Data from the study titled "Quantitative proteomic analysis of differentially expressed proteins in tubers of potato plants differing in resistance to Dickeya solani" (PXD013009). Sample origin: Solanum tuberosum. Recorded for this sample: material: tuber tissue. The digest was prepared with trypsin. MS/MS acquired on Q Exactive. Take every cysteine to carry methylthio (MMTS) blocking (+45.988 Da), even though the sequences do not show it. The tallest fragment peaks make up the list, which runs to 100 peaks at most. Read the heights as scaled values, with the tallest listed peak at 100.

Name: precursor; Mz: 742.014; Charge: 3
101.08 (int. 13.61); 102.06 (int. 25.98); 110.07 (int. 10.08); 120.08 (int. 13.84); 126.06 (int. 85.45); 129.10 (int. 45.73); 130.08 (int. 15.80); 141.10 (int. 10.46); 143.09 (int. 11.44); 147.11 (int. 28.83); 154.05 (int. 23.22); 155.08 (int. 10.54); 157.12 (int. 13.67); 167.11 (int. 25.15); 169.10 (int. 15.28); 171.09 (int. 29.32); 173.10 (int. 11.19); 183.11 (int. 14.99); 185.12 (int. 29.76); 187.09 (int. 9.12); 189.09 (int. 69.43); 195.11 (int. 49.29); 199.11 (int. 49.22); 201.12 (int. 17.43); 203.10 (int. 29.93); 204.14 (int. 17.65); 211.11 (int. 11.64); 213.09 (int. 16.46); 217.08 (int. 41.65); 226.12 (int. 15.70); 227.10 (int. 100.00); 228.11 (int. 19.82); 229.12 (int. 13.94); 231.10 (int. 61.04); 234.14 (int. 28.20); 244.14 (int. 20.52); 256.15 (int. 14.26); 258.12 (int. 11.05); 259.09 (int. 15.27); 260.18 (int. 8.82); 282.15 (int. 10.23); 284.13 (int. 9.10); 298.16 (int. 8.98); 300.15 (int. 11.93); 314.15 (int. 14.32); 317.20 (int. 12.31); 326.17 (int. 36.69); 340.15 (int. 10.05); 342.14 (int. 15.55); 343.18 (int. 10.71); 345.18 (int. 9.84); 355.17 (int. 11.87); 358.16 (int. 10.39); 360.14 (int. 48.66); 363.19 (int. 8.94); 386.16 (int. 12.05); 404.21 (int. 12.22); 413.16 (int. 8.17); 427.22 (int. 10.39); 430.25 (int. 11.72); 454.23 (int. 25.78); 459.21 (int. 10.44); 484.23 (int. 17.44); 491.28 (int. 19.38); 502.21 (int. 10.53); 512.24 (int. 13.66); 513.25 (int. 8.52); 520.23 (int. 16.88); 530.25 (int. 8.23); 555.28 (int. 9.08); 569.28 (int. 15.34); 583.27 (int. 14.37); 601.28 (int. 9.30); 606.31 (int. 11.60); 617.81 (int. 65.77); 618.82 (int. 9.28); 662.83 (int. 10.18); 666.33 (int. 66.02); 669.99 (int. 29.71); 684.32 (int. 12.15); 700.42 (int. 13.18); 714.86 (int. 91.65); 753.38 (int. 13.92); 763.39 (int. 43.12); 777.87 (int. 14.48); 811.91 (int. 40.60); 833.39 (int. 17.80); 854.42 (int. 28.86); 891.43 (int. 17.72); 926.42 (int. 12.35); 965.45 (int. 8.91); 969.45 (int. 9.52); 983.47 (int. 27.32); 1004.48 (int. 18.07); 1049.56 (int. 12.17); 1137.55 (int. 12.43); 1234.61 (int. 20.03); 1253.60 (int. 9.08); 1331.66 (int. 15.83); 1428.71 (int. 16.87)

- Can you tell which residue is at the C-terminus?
  Lysine (K)

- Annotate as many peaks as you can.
    234.14 y2 +SK
  363.19 y3 +E
  491.28 y4 +K
  606.31 y5 +D
  753.38 y6 +F
  854.42 y7 +T
  983.47 y8 +E
  1253.60 y11 +GNV
  777.87 y14^2 +TEA
  891.43 y16^2 +VQ
  1004.48 y18^2 +PE
  669.99 y18^3
  217.08 b2 +SE
  345.18 y3-H2O
  965.45 y8-H2O
  833.39 y15-NH3^2
  189.09 a2
  120.08 immonium F

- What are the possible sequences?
  - SEPEVQTEAGNVETFDKESK (confidence 0.99)
Likely interfering peptide: TEEVAAPPPPPPAAVEHEAEGK, charge 3, m/z 741.70; its peaks: b2 231.10, b3 360.14, y4 404.21, b4 459.21, b5 530.25, b6 601.28, y11 1137.55, y12 1234.61, y13 1331.66, y14 1428.71